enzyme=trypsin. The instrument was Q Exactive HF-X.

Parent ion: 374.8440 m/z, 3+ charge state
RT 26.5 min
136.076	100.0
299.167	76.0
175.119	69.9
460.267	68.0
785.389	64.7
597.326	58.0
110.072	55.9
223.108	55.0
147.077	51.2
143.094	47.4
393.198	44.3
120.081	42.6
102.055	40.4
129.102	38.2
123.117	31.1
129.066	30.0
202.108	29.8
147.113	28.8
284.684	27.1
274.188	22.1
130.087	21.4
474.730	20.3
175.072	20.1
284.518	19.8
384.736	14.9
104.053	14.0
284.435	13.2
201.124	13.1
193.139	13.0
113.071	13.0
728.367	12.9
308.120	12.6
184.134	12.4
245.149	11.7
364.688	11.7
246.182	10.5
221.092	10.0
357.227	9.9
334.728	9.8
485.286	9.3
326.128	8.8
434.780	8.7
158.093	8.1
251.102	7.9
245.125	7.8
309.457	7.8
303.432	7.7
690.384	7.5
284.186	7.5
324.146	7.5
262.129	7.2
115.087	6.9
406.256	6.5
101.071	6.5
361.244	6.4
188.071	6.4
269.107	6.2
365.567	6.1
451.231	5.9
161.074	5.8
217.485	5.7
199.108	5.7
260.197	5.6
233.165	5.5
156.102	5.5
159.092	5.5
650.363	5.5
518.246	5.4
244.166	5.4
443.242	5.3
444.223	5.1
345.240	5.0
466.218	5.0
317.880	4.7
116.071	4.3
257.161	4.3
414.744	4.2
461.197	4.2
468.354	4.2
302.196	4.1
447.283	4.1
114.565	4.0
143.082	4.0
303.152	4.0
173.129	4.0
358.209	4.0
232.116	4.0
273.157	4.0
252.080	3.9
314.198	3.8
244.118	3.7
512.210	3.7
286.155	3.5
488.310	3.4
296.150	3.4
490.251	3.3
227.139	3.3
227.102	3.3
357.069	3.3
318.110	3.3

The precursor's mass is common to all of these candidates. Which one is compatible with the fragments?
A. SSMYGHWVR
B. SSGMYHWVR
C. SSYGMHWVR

Select C (SSYGMHWVR).

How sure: very strong
Peak labels: 175.119 is y1; 274.188 is y2; 460.267 is y3; 597.326 is y4; 299.167 is y4^2; 728.367 is y5; 364.688 is y5^2; 785.389 is y6; 393.198 is y6^2; 474.730 is y7^2; 518.246 is y8^2; 175.072 is b2; 158.093 is y1-NH3; 257.161 is y2-NH3; 443.242 is y3-NH3; 466.218 is y7-NH3^2; 147.077 is a2; 221.092 is internal YG; 223.108 is internal SY-CO; 251.102 is internal SY; 269.107 is internal MH; 286.155 is internal WV; 296.150 is internal HW-CO; 324.146 is internal HW; 326.128 is internal GMH; 512.210 is internal GMHW; 104.053 is imm M; 110.072 is imm H; 136.076 is imm Y; 159.092 is imm W